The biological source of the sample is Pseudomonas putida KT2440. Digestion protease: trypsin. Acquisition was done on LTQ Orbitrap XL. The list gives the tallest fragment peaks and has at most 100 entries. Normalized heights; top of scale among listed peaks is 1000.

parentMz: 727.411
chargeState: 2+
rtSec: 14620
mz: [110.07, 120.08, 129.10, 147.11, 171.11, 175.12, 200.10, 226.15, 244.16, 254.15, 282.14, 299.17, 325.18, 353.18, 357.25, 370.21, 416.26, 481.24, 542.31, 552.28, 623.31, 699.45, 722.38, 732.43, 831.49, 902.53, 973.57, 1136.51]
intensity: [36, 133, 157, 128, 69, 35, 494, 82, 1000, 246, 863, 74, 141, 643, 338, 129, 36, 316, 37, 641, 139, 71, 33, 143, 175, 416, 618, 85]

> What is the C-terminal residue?
Lysine, i.e. K.

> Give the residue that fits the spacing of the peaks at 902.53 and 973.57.
A gap of 71.04 fits alanine (A), residue mass 71.04.

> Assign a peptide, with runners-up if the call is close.
[-17.0265]-QAVAQAAVDFILPK (strong)

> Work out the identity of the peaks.
120.08 imm(F) | 129.10 y1-H2O | 147.11 y1 | 171.11 int(AV) | 200.10 int(AQ) | 226.15 y2-H2O | 244.16 y2 | 254.15 a3 | 282.14 b3 | 299.17 int(VAQ) | 325.18 a4 | 353.18 b4 | 357.25 y3 | 370.21 int(AVAQ) | 481.24 b5 | 542.31 y10-H2O++ | 552.28 b6 | 623.31 b7 | 722.38 b8 | 732.43 y6 | 831.49 y7 | 902.53 y8 | 973.57 y9

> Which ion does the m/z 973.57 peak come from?
Peak m/z 973.57 -> y9: the last 9 residues (AAVDFILPK), charge 1+.

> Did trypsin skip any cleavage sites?
Count: 0.

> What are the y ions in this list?
y1, y2, y3, y6, y7, y8 and y9.

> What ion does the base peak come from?
m/z 244.16 is labelled y2, which refers to the last 2 residues (PK), charge 1+.